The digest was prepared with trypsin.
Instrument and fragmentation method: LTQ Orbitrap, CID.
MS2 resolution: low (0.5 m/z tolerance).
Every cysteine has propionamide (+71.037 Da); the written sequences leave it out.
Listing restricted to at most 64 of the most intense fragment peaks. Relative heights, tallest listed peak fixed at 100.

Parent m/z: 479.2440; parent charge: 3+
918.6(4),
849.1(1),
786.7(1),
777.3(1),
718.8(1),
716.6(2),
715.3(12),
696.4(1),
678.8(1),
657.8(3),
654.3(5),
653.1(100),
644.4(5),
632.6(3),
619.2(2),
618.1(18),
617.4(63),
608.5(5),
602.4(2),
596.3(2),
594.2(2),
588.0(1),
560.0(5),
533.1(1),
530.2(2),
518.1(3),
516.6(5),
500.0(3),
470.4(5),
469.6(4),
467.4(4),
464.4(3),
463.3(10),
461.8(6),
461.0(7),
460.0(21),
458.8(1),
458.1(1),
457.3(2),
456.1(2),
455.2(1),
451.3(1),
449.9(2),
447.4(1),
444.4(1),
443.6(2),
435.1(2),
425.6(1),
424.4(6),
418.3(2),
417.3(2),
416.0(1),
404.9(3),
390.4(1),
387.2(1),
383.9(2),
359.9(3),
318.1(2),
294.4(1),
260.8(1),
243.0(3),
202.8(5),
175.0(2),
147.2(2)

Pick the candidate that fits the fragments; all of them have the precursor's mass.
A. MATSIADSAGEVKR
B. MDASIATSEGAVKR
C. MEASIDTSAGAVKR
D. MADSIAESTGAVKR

D (MADSIAESTGAVKR). Ion matches (b and y): 7 for A, 12 for B, 5 for C and 15 for D.

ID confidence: almost certain
Fragment assignments: 202.8 = b2 | 404.9 = b4 | 424.4 = y8²⁺ | 456.1 = y4-NH3 | 460.0 = y9²⁺ | 500.0 = b5-H2O | 518.1 = b5 | 617.4 = y12²⁺ | 653.1 = y13²⁺